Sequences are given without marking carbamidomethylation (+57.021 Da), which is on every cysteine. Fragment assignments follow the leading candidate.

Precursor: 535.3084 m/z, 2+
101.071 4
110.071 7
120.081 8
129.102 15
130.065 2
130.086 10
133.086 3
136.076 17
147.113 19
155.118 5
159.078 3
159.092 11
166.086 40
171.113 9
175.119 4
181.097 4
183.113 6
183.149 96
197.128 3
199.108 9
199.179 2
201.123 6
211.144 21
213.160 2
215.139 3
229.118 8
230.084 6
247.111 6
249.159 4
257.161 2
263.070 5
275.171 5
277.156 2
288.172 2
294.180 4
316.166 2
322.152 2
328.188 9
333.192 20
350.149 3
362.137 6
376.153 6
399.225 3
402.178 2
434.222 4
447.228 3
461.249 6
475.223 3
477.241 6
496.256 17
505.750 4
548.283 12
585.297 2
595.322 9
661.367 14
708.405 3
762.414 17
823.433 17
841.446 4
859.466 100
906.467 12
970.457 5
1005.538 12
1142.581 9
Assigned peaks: immonium Q 101.07, y1-H2O 129.10, y1-NH3 130.09, y1 147.11, immonium W 159.09, int PT-CO 171.11, int PT-H2O 181.10, int IS-H2O 183.11, a2 183.15, int TI-H2O 197.13, int PT 199.11, int IS 201.12, b2 211.14, int TI 215.14, y2-H2O 257.16, y2 275.17, int PTIS 399.23, int SWQ 402.18, y3 461.25, y4 548.28, y5 661.37, y6 762.41, y7 859.47, b8-NH3 906.47
Best match: PIPTISWQK [99%]
Molecular formula: C51H80N12O13
Monoisotopic mass: 1068.5968 Da
Error: +5.1 ppm
Matched intensity: 58%
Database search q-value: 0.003
Organism: Danio rerio
Neutral mass: 1068.602 Da
Residues the ladder does not order: P1-I2

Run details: Species of origin: Danio rerio. Sample details: material: larval heads. Protease: trypsin. These spectra were measured on Q Exactive. Fragment peaks have been charge-reduced to 1+ wherever their charge could be determined.